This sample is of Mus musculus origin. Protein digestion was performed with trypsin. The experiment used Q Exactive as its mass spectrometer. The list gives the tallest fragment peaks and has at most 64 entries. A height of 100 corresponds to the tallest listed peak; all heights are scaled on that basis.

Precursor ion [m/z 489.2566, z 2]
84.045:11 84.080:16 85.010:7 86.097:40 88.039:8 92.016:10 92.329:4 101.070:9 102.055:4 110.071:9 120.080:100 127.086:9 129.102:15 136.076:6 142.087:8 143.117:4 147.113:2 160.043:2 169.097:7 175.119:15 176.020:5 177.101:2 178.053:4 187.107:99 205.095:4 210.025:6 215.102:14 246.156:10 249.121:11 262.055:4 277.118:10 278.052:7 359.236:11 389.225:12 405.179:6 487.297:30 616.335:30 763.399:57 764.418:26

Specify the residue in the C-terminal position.
That is arginine (R).

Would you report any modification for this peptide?
Modifications to report: none.

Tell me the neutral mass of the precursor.
976.499 Da, from (m/z − 1.00728) × 2.

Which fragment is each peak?
* 175.119 = y1
* 246.156 = y2
* 359.236 = y3
* 487.297 = y4
* 616.335 = y5
* 763.399 = y6
* 215.102 = b2
* 88.039 = a1
* 187.107 = a2
* 249.121 = FE-28 internal
* 277.118 = FE internal
* 405.179 = FEQ internal
* 84.045 = imm. E-18
* 86.097 = imm. L/I
* 101.070 = imm. Q
* 102.055 = imm. E
* 120.080 = imm. F

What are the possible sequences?
1) DVFEQLAR - 0.99

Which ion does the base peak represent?
Assignment for m/z 120.080: imm. F, i.e. the immonium ion of phenylalanine.

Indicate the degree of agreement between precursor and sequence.
m/z calculated: 489.2562. Resulting error: +0.9 ppm.

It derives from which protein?
DNA replication licensing factor MCM3 (Mcm3, P25206), residues 294 to 301.

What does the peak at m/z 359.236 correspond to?
It is y3 at m/z 359.236: the last 3 residues (LAR), charge 1+.